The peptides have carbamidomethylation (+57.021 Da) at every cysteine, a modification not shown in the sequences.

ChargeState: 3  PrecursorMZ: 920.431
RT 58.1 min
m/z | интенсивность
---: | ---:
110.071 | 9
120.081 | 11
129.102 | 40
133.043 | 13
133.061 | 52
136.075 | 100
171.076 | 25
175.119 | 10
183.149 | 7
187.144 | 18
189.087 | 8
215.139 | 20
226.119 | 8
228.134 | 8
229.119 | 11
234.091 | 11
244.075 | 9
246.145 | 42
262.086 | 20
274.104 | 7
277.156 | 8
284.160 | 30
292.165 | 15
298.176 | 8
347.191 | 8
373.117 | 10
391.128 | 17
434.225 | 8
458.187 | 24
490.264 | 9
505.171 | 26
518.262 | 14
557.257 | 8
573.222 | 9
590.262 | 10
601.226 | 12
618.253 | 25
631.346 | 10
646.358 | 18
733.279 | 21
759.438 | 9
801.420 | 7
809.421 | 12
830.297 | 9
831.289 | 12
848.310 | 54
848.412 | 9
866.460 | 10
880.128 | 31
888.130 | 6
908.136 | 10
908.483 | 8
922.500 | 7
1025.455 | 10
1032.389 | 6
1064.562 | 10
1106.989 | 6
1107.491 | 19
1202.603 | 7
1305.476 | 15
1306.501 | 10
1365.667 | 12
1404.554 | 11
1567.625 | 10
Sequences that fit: {"CTENLDDPSSADVYKPSLGYISTLN": "99%"}
Modifications: only the fixed ones; Elemental formula: C118H183N29O45S; Calculated mass: 2758.2644 Da; Bonds covered: 17 of 24; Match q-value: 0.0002; Precursor neutral mass: 2758.271 Da; Peptide ends: one end was not made by the enzyme
Assignments: 133.043 a1 | 133.061 y1 | 136.075 Imm-Y | 171.076 int. ST-H2O | 187.144 int. TL-CO | 189.087 int. ST | 215.139 int. TL | 228.134 y2-H2O | 229.119 y2-NH3 | 234.091 a2 | 244.075 b2-H2O | 246.145 y2 | 262.086 b2 | 274.104 int. SAD | 277.156 int. YI | 292.165 int. YK | 298.176 int. PSL | 347.191 y3 | 373.117 b3-H2O | 391.128 b3 | 434.225 y4 | 458.187 int. NLDD | 505.171 b4 | 518.262 int. PSLGY | 557.257 int. PSSADV | 590.262 a5 | 601.226 b5-NH3 | 618.253 b5 | 631.346 int. PSLGYI | 733.279 b6 | 830.297 b7-H2O | 831.289 b7-NH3 | 848.310 b7 | 1025.455 b19^2+ | 1032.389 b9 | 1064.562 y10 | 1106.989 b20^2+ | 1305.476 b12 | 1404.554 b13 | 1567.625 b14

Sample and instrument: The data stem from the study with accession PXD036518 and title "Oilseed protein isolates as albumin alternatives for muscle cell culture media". Sample conditions: organism: Brassica napus; material: rapeseed protein isolate; extract: alkaline extraction, acid precipitation, soluble at pH 7.2, ultrafiltration 3 kDa. Digested with trypsin. Instrument used: Orbitrap Exploris 480. Fragmentation used: HCD.